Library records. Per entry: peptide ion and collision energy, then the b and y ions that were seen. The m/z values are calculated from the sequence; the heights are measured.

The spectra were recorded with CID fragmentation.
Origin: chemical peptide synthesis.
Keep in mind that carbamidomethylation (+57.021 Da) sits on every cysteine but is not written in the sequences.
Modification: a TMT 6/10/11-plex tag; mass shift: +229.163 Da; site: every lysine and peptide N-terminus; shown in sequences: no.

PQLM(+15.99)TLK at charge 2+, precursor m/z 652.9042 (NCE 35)
327.223 2 b1
376.276 100 y1
455.282 57 b2
489.360 47 y2
568.366 81 b3
590.407 56 y3
715.401 20 b4
737.443 33 y4
816.449 16 b5
850.527 25 y5
929.533 37 b6
978.586 7 y6

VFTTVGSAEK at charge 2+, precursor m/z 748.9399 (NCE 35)
329.239 55 b1
376.276 47 y1
476.307 35 b2
505.318 23 y2
576.355 22 y3
577.355 47 b3
663.387 24 y4
678.402 37 b4
720.409 100 y5
777.471 29 b5
819.477 32 y6
834.492 15 b6
920.525 29 y7
921.524 54 b7
992.561 5 b8
1021.573 29 y8
1121.604 12 b9
1168.641 29 y9

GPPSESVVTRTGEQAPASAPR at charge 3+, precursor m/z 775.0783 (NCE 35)
272.172 3 y2
287.192 8 b1
343.209 2 y3
430.241 2 y4
501.278 2 y5
568.329 3 b4
598.331 22 y6
620.823 16 y12^2
669.368 14 y7
670.872 5 b11^2
671.347 3 y13^2
697.372 21 b5
699.383 4 b12^2
720.881 5 y14^2
763.904 24 b13^2
784.404 4 b6
797.426 22 y8
813.932 53 y16^2
827.934 22 b14^2
863.452 37 b15^2
878.453 2 y17^2
883.472 17 b7
921.969 5 y18^2
926.469 4 y9
947.497 16 b17^2
970.495 18 y19^2
982.541 19 b8
983.490 17 y10
991.013 22 b18^2
1019.022 66 y20^2
1026.532 26 b19^2
1075.058 19 b20^2
1083.588 63 b9
1084.538 100 y11
1240.639 1 y12
1440.755 1 y14

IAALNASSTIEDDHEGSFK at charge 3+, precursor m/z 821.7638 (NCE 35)
343.254 10 b1
376.276 19 y1
414.291 11 b2
467.253 24 y6^2
485.328 23 b3
523.344 20 y2
524.767 12 y7^2
582.280 10 y8^2
598.413 19 b4
610.376 17 y3
646.801 10 y9^2
667.398 100 y4
703.344 10 y10^2
712.456 25 b5
753.867 6 y11^2
783.493 21 b6
796.440 57 y5
797.383 26 y12^2
834.426 26 b14^2
840.899 7 y13^2
870.525 14 b7
876.418 8 y14^2
898.947 63 b15^2
927.458 17 b16^2
933.499 27 y6
957.557 8 b8
970.974 10 b17^2
989.981 8 y16^2
1025.500 9 y17^2
1044.508 6 b18^2
1048.526 9 y7
1058.604 12 b9
1061.019 20 y18^2
1163.553 12 y8
1171.688 9 b10
1292.596 15 y9
1300.731 10 b11
1405.680 4 y10
1415.758 13 b12
1506.727 2 y11
1530.785 20 b13
1593.759 2 y12

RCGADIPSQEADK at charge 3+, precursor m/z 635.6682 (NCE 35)
337.684 1 b4^2
346.195 3 y4^2
376.276 15 y1
386.271 3 b1
395.197 100 b5^2
451.739 7 b6^2
491.303 9 y2
500.266 4 b7^2
502.267 7 y7^2
543.782 4 b8^2
558.809 2 y8^2
562.340 15 y3
607.811 9 b9^2
672.332 16 b10^2
674.361 2 b4
691.382 10 y4
707.851 6 b11^2
765.364 15 b12^2
789.388 15 b5
819.441 2 y5
902.472 10 b6
906.473 5 y6
1003.526 9 y7
1116.610 15 y8

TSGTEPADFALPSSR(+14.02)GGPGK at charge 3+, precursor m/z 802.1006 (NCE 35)
331.218 6 b1
376.276 4 y1
418.250 4 b2
433.297 1 y2
451.274 3 y7^2
475.271 4 b3
530.350 10 y3
543.317 30 y9^2
576.319 9 b4
587.371 12 y4
599.859 12 y10^2
635.377 7 y11^2
644.393 33 y5
705.362 79 b5
766.425 12 y13^2
814.510 1 y6
850.470 96 y15^2
873.452 6 b7
880.954 7 b15^2
901.542 3 y7
909.465 3 b16^2
914.991 6 y16^2
937.976 4 b17^2
965.515 7 y17^2
986.502 1 b18^2
988.574 100 y8
994.026 19 y18^2
1015.013 6 b19^2
1037.542 36 y19^2
1085.626 51 y9
1135.547 6 b9
1198.711 6 y10
1206.584 21 b10
1269.748 4 y11
1319.668 19 b11
1416.816 6 y12
1531.843 1 y13
1699.933 4 y15

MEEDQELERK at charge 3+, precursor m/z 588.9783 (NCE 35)
266.692 7 y2^2
361.211 3 b1
376.276 7 y1
387.755 18 y4^2
452.277 2 y5^2
490.253 6 b2
516.306 100 y6^2
532.377 1 y2
573.819 12 y7^2
619.296 6 b3
638.341 7 y8^2
695.330 3 b9^2
702.862 5 y9^2
734.323 48 b4
862.381 3 b5
991.424 9 b6
1233.551 2 b8

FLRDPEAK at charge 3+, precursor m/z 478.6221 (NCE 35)
323.716 5 b3^2
337.208 2 y4^2
376.276 5 y1
377.239 4 b1
381.229 100 b4^2
447.313 10 y2
490.323 2 b2
494.277 6 b6^2
529.795 2 b7^2
576.355 1 y3
673.408 31 y4

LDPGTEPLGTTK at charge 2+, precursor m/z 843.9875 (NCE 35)
343.254 8 b1
376.276 4 y1
458.281 85 b2
477.323 4 y2
578.371 2 y3
615.351 4 y10^2
635.393 8 y4
672.864 1 y11^2
713.403 3 b5
748.477 1 y5
845.529 1 y6
974.572 3 y7
1052.583 2 b8
1075.620 3 y8
1109.604 1 b9
1132.641 2 y9
1210.652 2 b10
1229.694 100 y10
1311.699 2 b11
1344.721 6 y11

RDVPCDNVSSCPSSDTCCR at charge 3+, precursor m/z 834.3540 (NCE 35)
251.153 3 b2^2
335.150 2 y2
349.213 1 b4^2
386.271 3 b1
429.229 5 b5^2
486.742 74 b6^2
491.689 11 y8^2
495.180 4 y3
501.298 24 b2
543.764 41 b7^2
571.705 5 y9^2
593.298 28 b8^2
596.228 38 y4
600.367 13 b3
615.221 3 y10^2
636.814 18 b9^2
658.737 2 y11^2
680.330 14 b10^2
697.419 3 b4
711.255 8 y5
760.345 41 b11^2
798.287 16 y6
808.872 3 b12^2
822.806 5 y14^2
852.388 3 b13^2
857.450 1 b5
885.319 13 y7
895.904 2 b14^2
902.821 1 y15^2
951.348 12 y16^2
953.417 49 b15^2
972.477 12 b6
982.372 100 y8
1000.882 20 y17^2
1003.941 3 b16^2
1083.956 1 b17^2
1086.520 7 b7
1142.402 15 y9
1163.972 4 b18^2
1185.588 7 b8
1229.434 17 y10
1272.620 4 b9
1316.466 27 y11
1359.652 3 b10
1415.535 2 y12
1519.683 1 b11
1529.578 18 y13

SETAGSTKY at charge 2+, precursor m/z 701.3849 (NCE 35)
317.202 14 b1
428.242 4 y6^2
446.245 37 b2
539.339 18 y2
547.292 28 b3
610.848 100 b8^2
618.330 26 b4
640.387 17 y3
675.351 13 b5
727.419 10 y4
762.383 10 b6
784.440 46 y5
855.477 32 y6
863.431 6 b7
956.525 48 y7
1085.568 16 y8